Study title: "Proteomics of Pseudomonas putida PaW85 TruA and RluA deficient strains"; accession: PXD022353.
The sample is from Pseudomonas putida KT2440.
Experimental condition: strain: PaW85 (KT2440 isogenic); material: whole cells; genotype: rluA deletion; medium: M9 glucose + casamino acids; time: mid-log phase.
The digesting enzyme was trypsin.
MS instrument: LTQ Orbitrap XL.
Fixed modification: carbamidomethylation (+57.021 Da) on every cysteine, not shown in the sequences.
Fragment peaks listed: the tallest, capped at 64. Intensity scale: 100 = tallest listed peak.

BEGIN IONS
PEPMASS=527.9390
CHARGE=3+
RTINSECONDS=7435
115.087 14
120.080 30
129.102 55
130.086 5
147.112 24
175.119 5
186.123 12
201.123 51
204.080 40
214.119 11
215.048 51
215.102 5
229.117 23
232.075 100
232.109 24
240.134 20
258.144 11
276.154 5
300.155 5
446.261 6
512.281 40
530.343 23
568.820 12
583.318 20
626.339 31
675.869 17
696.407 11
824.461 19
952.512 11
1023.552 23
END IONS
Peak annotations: 129.10 = y_1-18, 130.09 = y_1-17, 147.11 = y_1, 201.12 = DI-28 internal, 204.08 = a_2, 215.10 = VD internal, 229.12 = DI internal, 232.08 = b_2, 258.14 = y_2-18, 276.15 = y_2, 300.16 = DIA internal, 446.26 = y_4, 512.28 = y_9(2+), 568.82 = y_10(2+), 583.32 = y_5, 626.34 = y_11(2+), 675.87 = y_12(2+), 696.41 = y_6, 824.46 = y_7, 952.51 = y_8, 1023.55 = y_9
Matches: {"ACVDIAQQLHAVEK": "99%"}
Mods: only the fixed ones
Calculated mass: 1580.7981 Da
Precursor error: -1.8 ppm
Intensity explained: 73%
Protein match: Repressor of copper utilisation proteins (csoR, Q88IN0)
Protein positions: 39-52
Neutral mass: 1580.795 Da
Residues whose order the peaks leave open: A1-C2, A11-V12